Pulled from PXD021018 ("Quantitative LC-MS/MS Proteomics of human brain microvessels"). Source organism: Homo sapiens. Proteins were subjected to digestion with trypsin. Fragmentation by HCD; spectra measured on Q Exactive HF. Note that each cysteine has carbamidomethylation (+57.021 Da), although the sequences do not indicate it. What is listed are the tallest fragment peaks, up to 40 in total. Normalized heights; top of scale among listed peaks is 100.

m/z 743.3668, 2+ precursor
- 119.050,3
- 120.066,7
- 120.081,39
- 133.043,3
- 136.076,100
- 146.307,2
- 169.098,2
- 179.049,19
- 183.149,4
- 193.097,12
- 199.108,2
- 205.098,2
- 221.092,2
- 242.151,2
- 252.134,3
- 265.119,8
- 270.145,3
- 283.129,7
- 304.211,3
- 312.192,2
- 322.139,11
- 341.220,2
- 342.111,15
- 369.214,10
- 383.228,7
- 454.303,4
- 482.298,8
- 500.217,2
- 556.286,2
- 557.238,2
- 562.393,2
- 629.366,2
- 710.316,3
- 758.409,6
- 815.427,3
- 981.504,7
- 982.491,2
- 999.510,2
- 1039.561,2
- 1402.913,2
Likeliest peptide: LPTAVFEGPSFGYT
Probability: 0.99
Monoisotopic mass: 1484.7187 Da | Bonds covered: 9 of 13
Peak identities:
120.066 → y1+
283.129 → y2+
312.192 → b3+
383.228 → b4+
482.298 → b5+
629.366 → b6+
758.409 → b7+
815.427 → b8+
999.510 → b10+
265.119 → y2-H2O+
322.139 → y3-H2O+
710.316 → y7-H2O+
981.504 → b10-H2O+
183.149 → a2+
454.303 → a5+
193.097 → internal GY-CO
199.108 → internal PT
205.098 → internal FG
221.092 → internal GY
252.134 → internal PTA-H2O
270.145 → internal PTA
369.214 → internal PTAV
120.081 → immonium F
136.076 → immonium Y